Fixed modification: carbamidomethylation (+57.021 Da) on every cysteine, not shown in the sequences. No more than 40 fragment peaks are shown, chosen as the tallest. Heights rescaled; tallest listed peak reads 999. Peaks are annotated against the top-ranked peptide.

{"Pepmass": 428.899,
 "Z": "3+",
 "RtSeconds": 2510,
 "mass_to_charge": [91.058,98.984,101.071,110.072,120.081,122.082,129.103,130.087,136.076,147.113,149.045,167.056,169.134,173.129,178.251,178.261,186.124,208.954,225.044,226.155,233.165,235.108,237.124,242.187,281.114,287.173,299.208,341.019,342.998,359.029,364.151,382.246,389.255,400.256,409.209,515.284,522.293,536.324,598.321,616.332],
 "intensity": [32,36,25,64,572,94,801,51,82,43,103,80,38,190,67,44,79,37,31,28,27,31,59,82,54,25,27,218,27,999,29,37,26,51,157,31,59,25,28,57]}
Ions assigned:
120.081  immonium F
281.114  y2
287.173  b3
299.208  internal GKI
364.151  internal TDF
382.246  b4-H2O
389.255  internal FIK
400.256  b4
409.209  y3
522.293  y4
536.324  internal FIKF
598.321  b6-H2O
616.332  b6
Candidate: TGKITDFIKFD (98%)
Modified residues: none | Elemental formula: C60H93N13O18 | Calculated monoisotopic mass: 1283.6762 Da | Matched intensity: 25% | Cleavages seen: 6 of 10 | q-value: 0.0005 | From protein: Small ribosomal subunit protein eS4, X isoform (RPS4X, P62701) | Protein positions: 166-176 | Organism: Homo sapiens | Observed mass: 1283.675 Da

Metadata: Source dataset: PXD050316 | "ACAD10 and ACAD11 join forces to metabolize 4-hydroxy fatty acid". The sample is from Homo sapiens. Experimental condition: material: cell lysate affinity pull-down; extract: anti-HA pull-down. The peptides come from proteins digested with Glu-C. The spectra come from Orbitrap Fusion Lumos, and fragmentation was by HCD.